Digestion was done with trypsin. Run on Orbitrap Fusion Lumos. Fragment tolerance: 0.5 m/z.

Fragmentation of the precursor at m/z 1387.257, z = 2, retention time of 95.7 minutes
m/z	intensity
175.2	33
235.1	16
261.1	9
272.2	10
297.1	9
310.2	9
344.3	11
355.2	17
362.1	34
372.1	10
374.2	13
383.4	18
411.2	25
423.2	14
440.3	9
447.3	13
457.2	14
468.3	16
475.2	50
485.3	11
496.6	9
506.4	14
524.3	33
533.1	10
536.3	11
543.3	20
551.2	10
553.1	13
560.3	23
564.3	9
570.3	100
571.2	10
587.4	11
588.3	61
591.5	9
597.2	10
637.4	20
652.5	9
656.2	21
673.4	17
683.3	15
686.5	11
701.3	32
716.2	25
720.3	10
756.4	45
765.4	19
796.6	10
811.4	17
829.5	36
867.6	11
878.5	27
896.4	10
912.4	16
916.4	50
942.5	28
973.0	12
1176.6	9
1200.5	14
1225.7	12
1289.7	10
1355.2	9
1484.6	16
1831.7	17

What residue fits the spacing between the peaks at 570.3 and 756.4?
The residue mass of tryptophan (W) is 186.1, which matches the gap of 186.1.

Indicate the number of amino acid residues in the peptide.
It has 24 residues.

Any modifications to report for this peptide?
Yes. Modification entry: oxidation on M3 and carbamidomethylation on C16.

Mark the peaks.
- y5+, 570.3
- b5+, 588.3
- b4+, 475.2
- y16++, 916.4
- y6+, 756.4
- b7+, 829.5
- b3+, 362.1
- y1+, 175.2
- b6+, 701.3
- b8+, 942.5
- a5+, 560.3
- a6+, 673.4
- b7-H2O+, 811.4
- y16+, 1831.7
- y13+, 1484.6
- y8+, 912.4
- b6-H2O+, 683.3
- y10+, 1200.5
- b4-H2O+, 457.2
- a4+, 447.3
- y17++, 973.0
- b11+, 1289.7
- y5+ iso1, 571.2
- b10+, 1176.6

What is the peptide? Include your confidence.
#1 LTM[Oxidation]LLLQLPHIGQVQC[Carbamidomethyl]GVWPAQVR [99%]